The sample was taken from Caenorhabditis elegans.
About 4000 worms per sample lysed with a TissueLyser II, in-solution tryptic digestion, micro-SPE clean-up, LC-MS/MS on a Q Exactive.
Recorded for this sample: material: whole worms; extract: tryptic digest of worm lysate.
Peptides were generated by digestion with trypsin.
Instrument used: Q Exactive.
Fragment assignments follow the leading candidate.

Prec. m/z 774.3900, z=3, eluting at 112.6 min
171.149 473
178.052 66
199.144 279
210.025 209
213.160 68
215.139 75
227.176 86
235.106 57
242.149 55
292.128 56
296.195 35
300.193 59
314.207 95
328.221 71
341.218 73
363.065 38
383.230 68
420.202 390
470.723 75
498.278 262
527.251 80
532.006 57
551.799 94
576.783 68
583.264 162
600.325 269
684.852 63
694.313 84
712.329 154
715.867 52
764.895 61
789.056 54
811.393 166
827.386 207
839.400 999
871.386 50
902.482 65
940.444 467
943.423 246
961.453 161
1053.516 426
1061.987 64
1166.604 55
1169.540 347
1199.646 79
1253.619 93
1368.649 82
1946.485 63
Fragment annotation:
mz,ion
498.278,y4
839.400,y7 +PED
420.202,y7++
940.444,y8 +T
470.723,y8++
1053.516,y9 +L
1166.604,y10 +L
1368.649,y12 +DS
684.852,y12++
1061.987,y18++
199.144,b2 +VV
300.193,b3 +T
383.230,b4-H2O
171.149,a2
215.139,internal LT
227.176,internal LL
292.128,internal YQ
296.195,internal SLL-H2O
314.207,internal SLL
328.221,internal LLT
Top candidate: VVTTYQNFDSLLTPEDHVSR (90%)
PTMs: none | Calculated monoisotopic mass: 2320.1335 Da | Precursor mass error: +6.3 ppm | Observed mass: 2320.148 Da | Residues the ladder does not order: T4-F8, D9-S10, P14-D16, H17-R20
Further peaks fit a co-eluting peptide: TEHGSTVVQNVNIDMIYGGMR/3 at m/z 774.37, with y5 583.264, b8 811.393, y7 827.386, y10 1169.540